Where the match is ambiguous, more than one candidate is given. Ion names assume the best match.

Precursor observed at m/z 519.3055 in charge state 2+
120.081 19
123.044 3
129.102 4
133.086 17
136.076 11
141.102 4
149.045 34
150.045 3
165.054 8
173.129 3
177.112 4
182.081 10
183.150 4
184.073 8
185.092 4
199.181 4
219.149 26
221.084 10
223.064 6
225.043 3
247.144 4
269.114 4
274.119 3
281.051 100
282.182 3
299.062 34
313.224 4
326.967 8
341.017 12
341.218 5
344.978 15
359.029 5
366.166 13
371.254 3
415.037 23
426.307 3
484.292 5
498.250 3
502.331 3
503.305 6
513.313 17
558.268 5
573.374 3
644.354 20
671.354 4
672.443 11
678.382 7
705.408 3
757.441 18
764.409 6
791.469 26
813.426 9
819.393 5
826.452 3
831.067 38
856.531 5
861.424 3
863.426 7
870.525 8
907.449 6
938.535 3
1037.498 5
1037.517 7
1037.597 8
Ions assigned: y(1) = 182.08, y(2) = 269.11, y(3) = 366.17, y(6) = 678.38, y(7) = 791.47, y(8) = 938.54, b(2) = 247.14, b(6) = 672.44, b(8) = 856.53, a(2) = 219.15, parent = 1037.60, int LAP = 282.18, int KLA = 313.22, int IKLA = 426.31, imm. F = 120.08, imm. Y = 136.08
Candidate peptides:
1. VFIKLAPSY (confident, 99%)
Precursor mass error: +0.7 ppm
Bonds covered: 6 of 8
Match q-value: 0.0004
Source protein: Mucin-2 (MUC2, Q02817)
Residues: 976-984
Protein's organism: Homo sapiens
Measured neutral mass: 1036.596 Da

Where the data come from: Species sampled: Homo sapiens. Sample details: material: primary tumor tissue (colon); clinical group: mucinous adenocarcinoma; extract: HLA class I peptides (W6/32 immunoprecipitation). There was no protease digestion in this experiment. MS used: Orbitrap Ascend.